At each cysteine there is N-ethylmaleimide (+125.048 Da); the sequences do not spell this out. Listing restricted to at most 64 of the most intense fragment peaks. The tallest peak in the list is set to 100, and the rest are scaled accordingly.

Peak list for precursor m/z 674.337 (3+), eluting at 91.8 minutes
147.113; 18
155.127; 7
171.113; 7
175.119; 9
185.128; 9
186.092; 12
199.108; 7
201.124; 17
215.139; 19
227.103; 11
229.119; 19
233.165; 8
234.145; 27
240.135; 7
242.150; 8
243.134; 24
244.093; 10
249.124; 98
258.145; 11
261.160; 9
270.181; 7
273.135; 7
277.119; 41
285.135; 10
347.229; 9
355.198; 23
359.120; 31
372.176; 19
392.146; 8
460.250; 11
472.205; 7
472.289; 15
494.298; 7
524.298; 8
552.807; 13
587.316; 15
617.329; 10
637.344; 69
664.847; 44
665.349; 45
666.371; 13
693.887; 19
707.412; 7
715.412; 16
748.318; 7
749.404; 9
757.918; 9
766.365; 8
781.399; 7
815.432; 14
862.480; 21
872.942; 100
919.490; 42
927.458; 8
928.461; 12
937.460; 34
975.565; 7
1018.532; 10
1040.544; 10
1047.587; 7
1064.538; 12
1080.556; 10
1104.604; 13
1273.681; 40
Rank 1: FEDDQLPEKPDNVFISK (0.99)
Chemical formula: C91H137N21O31; Theoretical neutral mass: 2019.9789 Da; Cleavages seen: 13 of 16; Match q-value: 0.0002; Organism: Drosophila melanogaster; Observed mass: 2019.989 Da
Peak labels: 147.113 y1, 199.108 int. PE-CO, 201.124 int. IS, 227.103 int. PE, 233.165 int. FI-CO, 234.145 y2, 240.135 int. EK-H2O, 242.150 int. QL, 244.093 int. DQ, 249.124 a2, 258.145 int. EK, 261.160 int. FI, 277.119 b2, 347.229 y3, 355.198 int. PEK, 359.120 int. DDQ, 392.146 b3, 460.250 y8++, 472.205 int. DDQL, 494.298 y4, 524.298 y9++, 637.344 y11++, 693.887 y12++, 707.412 y6, 748.318 b6, 749.404 y13-NH3++, 757.918 y13++, 815.432 y14++, 872.942 y15++, 919.490 y8, 928.461 y16-H2O++, 937.460 y16++, 1047.587 y9, 1273.681 y11

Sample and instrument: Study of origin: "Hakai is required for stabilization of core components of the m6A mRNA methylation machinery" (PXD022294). Material from Drosophila melanogaster was analysed. Recorded for this sample: strain: S2R+; material: cells; silac mix: Hakai knockdown (heavy) vs lacZ control knockdown (light), forward. The sample was digested using trypsin. The peptide ions were fragmented by HCD; the mass spectrometer was Q Exactive Plus.